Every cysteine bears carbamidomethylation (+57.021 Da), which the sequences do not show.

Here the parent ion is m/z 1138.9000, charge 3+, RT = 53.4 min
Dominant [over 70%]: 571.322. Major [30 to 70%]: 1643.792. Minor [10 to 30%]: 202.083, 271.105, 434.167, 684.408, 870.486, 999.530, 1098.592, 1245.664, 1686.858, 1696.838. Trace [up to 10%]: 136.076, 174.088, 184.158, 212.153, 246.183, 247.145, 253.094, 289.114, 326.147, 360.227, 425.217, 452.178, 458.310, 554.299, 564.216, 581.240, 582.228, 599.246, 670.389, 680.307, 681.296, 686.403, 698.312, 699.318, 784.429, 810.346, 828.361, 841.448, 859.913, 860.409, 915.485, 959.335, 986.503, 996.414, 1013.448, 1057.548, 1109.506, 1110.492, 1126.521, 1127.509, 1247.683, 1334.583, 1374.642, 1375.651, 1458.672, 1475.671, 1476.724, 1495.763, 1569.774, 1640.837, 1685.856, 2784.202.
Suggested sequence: SMKEVDEQMLAIQSKNSSYFVEWIPNNVK - 90%
Molecular formula: C151H236N38O48S2 | Calculated monoisotopic mass: 3413.6636 Da | Backbone bonds with an ion: 12 of 28 | Precursor neutral mass: 3413.678 Da | Order not shown by the fragments: S1-K3, E4-I12, Q13-K15, N16-S17, S18-Y19, P25-N26, V28-K29
Fragment annotation:
- y2, 246.183
- y3, 360.227
- y5, 571.322
- y6, 684.408
- y7, 870.486
- y8, 999.530
- y9, 1098.592
- y10, 1245.664
- y12, 1495.763
- y14, 1696.838
- b3^2, 174.088
- b12, 1375.651
- b15^2, 859.913
- y5-17, 554.299
- internal NS, 202.083
- internal FV, 247.145
- internal NSS-18, 271.105
- internal NSS, 289.114
- internal PNN, 326.147
- internal PNNV, 425.217
- internal NSSY, 452.178
- immonium Y, 136.076
- b15^2+i, 860.409

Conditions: This sample is of Homo sapiens origin. Fragmentation technique: HCD.